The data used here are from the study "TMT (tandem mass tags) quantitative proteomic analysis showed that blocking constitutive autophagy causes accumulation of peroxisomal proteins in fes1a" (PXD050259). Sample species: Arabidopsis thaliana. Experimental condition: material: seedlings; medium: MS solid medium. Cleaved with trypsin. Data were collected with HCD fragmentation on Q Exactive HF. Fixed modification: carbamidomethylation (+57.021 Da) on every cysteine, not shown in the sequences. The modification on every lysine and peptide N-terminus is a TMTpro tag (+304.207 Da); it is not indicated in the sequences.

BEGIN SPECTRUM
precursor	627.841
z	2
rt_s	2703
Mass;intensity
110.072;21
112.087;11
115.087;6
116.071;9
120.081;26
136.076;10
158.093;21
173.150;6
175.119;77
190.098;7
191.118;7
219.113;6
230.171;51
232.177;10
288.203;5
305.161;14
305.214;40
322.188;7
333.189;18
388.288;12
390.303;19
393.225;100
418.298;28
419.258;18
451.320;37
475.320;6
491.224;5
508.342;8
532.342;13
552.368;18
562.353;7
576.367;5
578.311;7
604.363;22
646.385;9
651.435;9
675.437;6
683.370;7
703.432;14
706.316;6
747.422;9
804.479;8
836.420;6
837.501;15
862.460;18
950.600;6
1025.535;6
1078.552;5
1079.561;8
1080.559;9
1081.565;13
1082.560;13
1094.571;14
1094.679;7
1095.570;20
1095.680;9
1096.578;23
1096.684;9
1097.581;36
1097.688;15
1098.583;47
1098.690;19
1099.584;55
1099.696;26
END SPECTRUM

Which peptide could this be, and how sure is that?
NLNTDAFR - almost certain

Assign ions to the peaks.
mz,ion
112.087,imm(R-NH3)
120.081,imm(F)
158.093,y1-NH3
175.119,y1
305.161,y2-NH3
305.214,tag ion
322.188,y2
393.225,y3
419.258,b1
491.224,y4-NH3
532.342,b2
646.385,b3
706.316,y6-NH3
836.420,y7
862.460,b5
1080.559,b7
1081.565,b7 13C
1082.560,b7 13C2

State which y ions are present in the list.
y1, y2, y3 and y7.